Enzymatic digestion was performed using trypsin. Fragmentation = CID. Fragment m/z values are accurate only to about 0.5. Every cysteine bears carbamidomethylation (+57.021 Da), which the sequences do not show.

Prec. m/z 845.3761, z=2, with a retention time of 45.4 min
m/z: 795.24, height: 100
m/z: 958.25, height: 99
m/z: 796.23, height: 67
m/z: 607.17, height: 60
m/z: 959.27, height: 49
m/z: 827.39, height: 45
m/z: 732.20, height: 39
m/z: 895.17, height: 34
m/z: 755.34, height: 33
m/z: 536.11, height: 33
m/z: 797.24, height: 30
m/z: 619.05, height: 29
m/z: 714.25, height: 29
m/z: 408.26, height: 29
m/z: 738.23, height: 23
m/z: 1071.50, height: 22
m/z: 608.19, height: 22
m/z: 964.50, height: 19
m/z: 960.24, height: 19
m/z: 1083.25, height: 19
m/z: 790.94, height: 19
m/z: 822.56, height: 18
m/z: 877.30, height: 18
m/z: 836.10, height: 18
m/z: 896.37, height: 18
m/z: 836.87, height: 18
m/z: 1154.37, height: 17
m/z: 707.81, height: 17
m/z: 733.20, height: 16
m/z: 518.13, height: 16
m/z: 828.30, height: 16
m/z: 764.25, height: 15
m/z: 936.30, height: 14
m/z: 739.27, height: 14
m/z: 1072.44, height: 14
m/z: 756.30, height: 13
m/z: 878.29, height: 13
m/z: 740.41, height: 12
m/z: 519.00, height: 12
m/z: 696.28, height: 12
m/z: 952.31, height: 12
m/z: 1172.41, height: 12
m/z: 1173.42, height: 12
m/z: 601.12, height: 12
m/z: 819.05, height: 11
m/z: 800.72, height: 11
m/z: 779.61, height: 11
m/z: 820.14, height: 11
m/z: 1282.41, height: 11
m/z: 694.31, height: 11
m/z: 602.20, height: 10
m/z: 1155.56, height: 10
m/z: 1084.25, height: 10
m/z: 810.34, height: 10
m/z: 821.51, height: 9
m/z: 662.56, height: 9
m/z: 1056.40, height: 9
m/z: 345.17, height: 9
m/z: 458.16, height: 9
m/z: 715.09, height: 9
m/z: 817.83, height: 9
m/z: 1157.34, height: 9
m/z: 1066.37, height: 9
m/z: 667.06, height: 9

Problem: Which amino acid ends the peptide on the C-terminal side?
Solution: Lysine, symbol K.

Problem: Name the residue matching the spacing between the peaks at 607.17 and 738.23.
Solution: Gap of 131.06 observed, consistent with residue mass 131.04 for methionine (M).

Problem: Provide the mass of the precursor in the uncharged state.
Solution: Computed: 1688.738 Da. Method: (m/z − 1.00728) × 2.

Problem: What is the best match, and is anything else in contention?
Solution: LSDSDTLYGMAQCTK [very strong, 99%]

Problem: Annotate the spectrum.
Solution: 536.11 [y(4)], 607.17 [y(5)], 738.23 [y(6)], 795.24 [y(7)], 958.25 [y(8)], 1071.50 [y(9)], 1172.41 [y(10)], 518.13 [b(5)], 619.05 [b(6)], 732.20 [b(7)], 895.17 [b(8)], 952.31 [b(9)], 1083.25 [b(10)], 1154.37 [b(11)], 1282.41 [b(12)], 601.12 [b(6)-H2O], 714.25 [b(7)-H2O], 877.30 [b(8)-H2O], 836.10 [p-H2O^2], 608.19 [y(5) 13C], 715.09 [b(7)-H2O 13C], 733.20 [b(7) 13C], 739.27 [y(6) 13C], 878.29 [b(8)-H2O 13C], 959.27 [y(8) 13C], 1072.44 [y(9) 13C], 1084.25 [b(10) 13C], 1155.56 [b(11) 13C]

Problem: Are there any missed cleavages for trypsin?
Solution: No site was missed.

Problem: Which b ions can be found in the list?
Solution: b5, b6, b7, b8, b9, b10, b11 and b12.